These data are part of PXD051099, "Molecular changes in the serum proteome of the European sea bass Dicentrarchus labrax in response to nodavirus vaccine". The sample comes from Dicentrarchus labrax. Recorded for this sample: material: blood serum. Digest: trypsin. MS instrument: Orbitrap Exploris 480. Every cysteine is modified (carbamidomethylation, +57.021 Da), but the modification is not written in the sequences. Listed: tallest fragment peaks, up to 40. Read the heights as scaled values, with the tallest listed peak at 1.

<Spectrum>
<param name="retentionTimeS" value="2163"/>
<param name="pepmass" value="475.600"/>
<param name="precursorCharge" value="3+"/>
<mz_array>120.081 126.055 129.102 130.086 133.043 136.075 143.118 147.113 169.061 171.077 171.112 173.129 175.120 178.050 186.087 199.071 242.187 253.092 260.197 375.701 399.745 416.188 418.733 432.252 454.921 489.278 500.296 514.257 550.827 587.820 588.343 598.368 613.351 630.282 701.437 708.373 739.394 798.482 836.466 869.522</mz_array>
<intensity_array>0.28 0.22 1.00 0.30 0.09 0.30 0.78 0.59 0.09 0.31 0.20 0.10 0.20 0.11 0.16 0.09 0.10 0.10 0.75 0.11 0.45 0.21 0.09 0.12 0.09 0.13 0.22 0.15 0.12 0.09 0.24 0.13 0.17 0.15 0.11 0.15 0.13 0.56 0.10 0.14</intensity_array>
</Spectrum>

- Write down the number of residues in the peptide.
  Residues: 14.

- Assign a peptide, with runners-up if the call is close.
    GLGQEAAPLVDKAR: secure

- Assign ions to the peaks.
  143.118: a2
171.112: b2
175.120: y1
399.745: y7^2
489.278: y4
588.343: y5
701.437: y6
798.482: y7
869.522: y8

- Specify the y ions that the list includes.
  y1, y4, y5, y6, y7 and y8.

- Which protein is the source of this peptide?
  Apolipoprotein A-II (apoa2, A0A8C4DAE6), residues 93 to 106.

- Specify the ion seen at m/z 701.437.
  The peak at m/z 701.437 comes from y6, that is, the last 6 residues (LVDKAR), charge 1+.

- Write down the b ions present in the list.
  b2.